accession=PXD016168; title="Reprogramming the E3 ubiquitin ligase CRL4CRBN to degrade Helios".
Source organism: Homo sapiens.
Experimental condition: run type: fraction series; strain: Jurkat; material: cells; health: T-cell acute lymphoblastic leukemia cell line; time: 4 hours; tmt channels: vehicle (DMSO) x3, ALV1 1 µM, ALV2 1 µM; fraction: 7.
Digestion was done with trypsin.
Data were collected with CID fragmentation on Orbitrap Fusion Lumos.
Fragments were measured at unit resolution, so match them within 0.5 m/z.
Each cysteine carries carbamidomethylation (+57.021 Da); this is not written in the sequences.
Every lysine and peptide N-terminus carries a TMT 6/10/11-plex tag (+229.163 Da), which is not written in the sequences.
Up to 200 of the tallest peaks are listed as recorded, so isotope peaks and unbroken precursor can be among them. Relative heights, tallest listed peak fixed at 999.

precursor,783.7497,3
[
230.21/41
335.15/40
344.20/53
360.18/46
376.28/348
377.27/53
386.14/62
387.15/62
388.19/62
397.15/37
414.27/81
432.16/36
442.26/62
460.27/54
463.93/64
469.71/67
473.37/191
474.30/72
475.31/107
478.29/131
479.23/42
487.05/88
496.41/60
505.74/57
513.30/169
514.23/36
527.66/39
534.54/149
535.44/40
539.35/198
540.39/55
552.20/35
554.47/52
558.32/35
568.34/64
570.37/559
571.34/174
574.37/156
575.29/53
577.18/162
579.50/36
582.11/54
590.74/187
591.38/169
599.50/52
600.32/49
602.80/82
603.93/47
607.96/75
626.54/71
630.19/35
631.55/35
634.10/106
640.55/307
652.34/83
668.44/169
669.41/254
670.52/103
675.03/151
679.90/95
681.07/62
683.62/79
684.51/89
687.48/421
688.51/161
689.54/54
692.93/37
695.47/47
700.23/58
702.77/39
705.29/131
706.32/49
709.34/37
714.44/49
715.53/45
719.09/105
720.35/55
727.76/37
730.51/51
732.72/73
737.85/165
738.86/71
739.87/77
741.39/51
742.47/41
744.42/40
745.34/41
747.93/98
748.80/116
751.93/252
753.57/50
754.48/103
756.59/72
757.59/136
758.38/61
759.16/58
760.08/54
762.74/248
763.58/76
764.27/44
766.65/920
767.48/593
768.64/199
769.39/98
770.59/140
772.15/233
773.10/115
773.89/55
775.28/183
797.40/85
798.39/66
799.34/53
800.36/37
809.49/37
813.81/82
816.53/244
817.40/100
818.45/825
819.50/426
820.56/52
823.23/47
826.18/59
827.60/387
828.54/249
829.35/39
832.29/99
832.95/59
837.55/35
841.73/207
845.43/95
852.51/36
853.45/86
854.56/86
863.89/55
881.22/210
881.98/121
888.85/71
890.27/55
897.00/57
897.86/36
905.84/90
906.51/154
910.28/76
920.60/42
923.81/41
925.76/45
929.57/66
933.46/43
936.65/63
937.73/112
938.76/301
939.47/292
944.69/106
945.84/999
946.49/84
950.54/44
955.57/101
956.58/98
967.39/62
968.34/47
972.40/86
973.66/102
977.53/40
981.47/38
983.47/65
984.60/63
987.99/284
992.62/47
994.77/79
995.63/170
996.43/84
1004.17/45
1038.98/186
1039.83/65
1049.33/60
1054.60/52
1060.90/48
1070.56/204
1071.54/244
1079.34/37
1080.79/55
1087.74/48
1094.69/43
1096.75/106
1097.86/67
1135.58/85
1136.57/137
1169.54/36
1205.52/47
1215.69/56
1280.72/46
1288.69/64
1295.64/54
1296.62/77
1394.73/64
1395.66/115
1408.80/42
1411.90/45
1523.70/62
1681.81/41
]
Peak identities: b1 (344.20); y1 (376.28); y1 M+1 (377.27); y6^2 (414.27); b2 (475.31); y2 (513.30); y2 M+1 (514.23); y3 (570.37); y3 M+1 (571.34); b3 (574.37); b3 M+1 (575.29); y4 (669.41); y4 M+1 (670.52); b4 (687.48); b4 M+1 (688.51); y12-H2O^2 (757.59); y12^2 (766.65); y5 (770.59); y6-H2O (809.49); b5 (818.45); b5 M+1 (819.50); y6 (827.60); y6 M+1 (828.54); y7 (955.57); b7 (972.40); y8 (1054.60); b8 (1135.58); b9 (1295.64); b10 (1394.73)
Suggested sequence: NMVIMPGYCVQGTVGHK (very high)
Mods: only the fixed ones
Calculated monoisotopic mass: 2348.2209 Da
Error: +2.7 ppm
Intensity explained: 28%
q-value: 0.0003
Taxon: Homo sapiens
Order taken from the database: P6-G7